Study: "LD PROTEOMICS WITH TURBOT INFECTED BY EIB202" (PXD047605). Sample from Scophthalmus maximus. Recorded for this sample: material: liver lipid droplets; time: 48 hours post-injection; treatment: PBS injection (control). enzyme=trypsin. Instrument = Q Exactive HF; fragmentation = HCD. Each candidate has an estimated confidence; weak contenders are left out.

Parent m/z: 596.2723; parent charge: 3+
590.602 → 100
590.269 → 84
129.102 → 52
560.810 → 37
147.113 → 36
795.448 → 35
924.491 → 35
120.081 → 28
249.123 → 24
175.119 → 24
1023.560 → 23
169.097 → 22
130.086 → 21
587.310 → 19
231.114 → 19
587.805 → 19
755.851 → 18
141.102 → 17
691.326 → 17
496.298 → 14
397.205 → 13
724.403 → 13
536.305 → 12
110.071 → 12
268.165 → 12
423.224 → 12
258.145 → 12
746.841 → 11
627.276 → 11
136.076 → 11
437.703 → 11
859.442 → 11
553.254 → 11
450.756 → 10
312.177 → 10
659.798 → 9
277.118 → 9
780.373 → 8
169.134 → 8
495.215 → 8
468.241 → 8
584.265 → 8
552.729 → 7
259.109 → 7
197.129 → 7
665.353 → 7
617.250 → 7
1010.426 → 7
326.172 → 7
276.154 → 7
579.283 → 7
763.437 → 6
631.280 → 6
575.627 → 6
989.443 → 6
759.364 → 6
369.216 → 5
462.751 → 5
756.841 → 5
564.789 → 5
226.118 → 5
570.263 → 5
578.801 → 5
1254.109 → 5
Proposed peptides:
* EFEKDKDDDEIFEK [99%]
PTMs: none
Monoisotopic mass: 1785.7945 Da
Precursor mass error: +0.3 ppm
Intensity explained: 53%
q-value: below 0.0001
Order taken from the database: D5-K6
Fragment annotation:
imm. F 120.08
y1-H2O 129.10
y1-NH3 130.09
y1 147.11
a2 249.12
y2-H2O 258.15
b2-H2O 259.11
y2 276.15
b2 277.12
y3 423.22
b7-H2O^2 437.70
b8-H2O^2 495.22
y4 536.31
b9-H2O^2 552.73
y13^3 553.25
precursor-H2O^3 590.27
precursor-NH3^3 590.60
b10-H2O^2 617.25
y10^2 627.28
b5-H2O 631.28
y5 665.35
y11^2 691.33
y12-H2O^2 746.84
y12^2 755.85
b6-H2O 759.36
y6 780.37
y8 1010.43
Likely interfering peptide: APVEAEVAIHR/2 at m/z 596.33, with b2 169.10, y1 175.12, b3 268.17, y2 312.18, b4 397.21, b5 468.24, y4 496.30, y6 724.40, y7 795.45, y8 924.49, y9 1023.56